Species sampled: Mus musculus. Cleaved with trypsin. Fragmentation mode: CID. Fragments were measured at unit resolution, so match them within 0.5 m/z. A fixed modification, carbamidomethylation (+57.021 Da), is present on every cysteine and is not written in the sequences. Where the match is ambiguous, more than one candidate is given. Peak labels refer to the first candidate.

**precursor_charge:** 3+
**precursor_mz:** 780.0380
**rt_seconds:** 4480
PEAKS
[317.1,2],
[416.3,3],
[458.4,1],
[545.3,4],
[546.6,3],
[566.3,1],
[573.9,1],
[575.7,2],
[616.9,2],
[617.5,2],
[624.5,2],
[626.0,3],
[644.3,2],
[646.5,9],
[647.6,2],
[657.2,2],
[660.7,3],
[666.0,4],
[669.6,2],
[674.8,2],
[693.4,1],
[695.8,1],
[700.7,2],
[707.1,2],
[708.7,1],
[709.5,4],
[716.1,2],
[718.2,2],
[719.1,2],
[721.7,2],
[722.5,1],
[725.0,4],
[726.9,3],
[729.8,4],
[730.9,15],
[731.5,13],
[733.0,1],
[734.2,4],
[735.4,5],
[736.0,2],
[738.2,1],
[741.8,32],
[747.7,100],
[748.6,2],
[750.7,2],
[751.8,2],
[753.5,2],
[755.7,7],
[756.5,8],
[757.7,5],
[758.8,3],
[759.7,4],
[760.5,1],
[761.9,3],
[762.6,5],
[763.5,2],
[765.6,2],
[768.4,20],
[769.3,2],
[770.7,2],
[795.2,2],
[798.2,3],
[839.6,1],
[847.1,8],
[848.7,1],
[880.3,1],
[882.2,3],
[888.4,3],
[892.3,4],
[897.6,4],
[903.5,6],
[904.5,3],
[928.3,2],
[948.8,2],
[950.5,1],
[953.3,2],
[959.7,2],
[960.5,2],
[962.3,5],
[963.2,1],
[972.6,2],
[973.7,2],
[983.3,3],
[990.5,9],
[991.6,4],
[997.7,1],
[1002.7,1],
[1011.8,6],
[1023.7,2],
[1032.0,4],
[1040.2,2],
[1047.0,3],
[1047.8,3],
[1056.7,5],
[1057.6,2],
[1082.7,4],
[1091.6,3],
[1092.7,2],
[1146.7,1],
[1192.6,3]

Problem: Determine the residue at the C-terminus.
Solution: R = arginine.

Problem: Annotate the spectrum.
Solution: 317.1 y3 | 416.3 y4 | 545.3 y5 | 646.5 y6 | 903.5 y8 | 990.5 y9 | 1091.6 y10 | 1192.6 y11 | 1032.0 y18(2+) | 847.1 b14(2+) | 897.6 b15(2+) | 1082.7 b19(2+) | 1056.7 y19-H3PO4(2+) | 731.5 y19-H2O(3+) | 626.0 b11-H3PO4(2+) | 669.6 b12-H3PO4(2+) | 734.2 b13-H3PO4(2+) | 798.2 b14-H3PO4(2+) | 747.7 p-H3PO4(3+) | 647.6 y6 13C | 904.5 y8 13C | 991.6 y9 13C | 1092.7 y10 13C

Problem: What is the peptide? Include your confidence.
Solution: KFS[Phospho]LKEFGETTSEQTEVAAR
Probability: 98%